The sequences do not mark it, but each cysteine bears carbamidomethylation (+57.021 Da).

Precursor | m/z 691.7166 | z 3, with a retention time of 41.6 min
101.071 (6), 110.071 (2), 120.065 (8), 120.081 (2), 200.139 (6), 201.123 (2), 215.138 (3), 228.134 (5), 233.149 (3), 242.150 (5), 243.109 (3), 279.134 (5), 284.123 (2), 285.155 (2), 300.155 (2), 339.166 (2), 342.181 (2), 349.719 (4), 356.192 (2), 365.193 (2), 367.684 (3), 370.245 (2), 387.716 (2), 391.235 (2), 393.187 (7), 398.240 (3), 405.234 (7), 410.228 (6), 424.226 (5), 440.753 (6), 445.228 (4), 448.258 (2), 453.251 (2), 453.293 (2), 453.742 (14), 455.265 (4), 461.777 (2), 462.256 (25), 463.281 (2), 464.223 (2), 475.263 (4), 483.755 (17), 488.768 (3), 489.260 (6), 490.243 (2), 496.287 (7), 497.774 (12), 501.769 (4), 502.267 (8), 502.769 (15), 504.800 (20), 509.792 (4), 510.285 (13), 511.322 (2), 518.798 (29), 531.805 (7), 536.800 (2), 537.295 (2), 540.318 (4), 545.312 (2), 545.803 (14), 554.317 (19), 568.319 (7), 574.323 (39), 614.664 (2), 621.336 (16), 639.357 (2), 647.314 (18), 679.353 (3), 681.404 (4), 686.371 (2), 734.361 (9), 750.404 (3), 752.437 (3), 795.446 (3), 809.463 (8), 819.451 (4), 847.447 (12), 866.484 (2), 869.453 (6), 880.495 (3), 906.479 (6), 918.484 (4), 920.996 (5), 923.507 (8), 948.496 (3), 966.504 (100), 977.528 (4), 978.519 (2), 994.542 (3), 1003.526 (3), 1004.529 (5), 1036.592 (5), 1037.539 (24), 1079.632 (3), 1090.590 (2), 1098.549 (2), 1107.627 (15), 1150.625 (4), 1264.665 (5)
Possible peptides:
#1 RKPADLQNLAPGTHPPFIT - very strong, 99%
Calculated monoisotopic mass: 2072.1167 Da | Error: +5.4 ppm | Bond coverage: 12 of 18 | From protein: Chloride intracellular channel protein 4 (CLIC4, Q9Y696) | Protein positions: 61-79 | Order not fixed by the main ion series: R1-A4, G12-T13, P15-F17
Fragment matches:
y9	966.504
y5	574.323
b9²⁺	518.798
b8²⁺	462.256
y10	1037.539
b10²⁺	554.317
y9²⁺	483.755
b10	1107.627
b8-NH3²⁺	453.742
b10-NH3²⁺	545.803
b9-NH3²⁺	510.285
b8	923.507
y1	120.065
b7	809.463
b7²⁺	405.234
int. PGTH	393.187
b5	568.319
b8-NH3	906.479
y8	869.453
immonium Q	101.071
int. NL-CO	200.139
y12	1264.665
b9	1036.592
int. NL	228.134
b17²⁺	920.996
int. LQ	242.150
y11	1150.625
b6	681.404
int. PPFI	455.265
b9-H2O²⁺	509.792
b18²⁺	977.528
y9-H2O	948.496
a10	1079.632
y2	233.149
b14²⁺	750.404
int. QN	243.109
y2-H2O	215.138
b8-H2O²⁺	453.251
int. ADL	300.155
int. PAD	284.123
b10-NH3	1090.590
y6²⁺	356.192
int. PPF	342.181
b10-H2O²⁺	545.312
immonium F	120.081
int. PGTHP	490.243
immonium H	110.071
b4	453.293

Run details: The sample was sourced from Homo sapiens. Recorded for this sample: clinical group: histologically normal; time: adult; material: lung; extract: basic reversed-phase peptide fractionation; method: basic reversed-phase fractionation, LTQ Orbitrap Velos; fraction: 14. How were the ions fragmented? By HCD.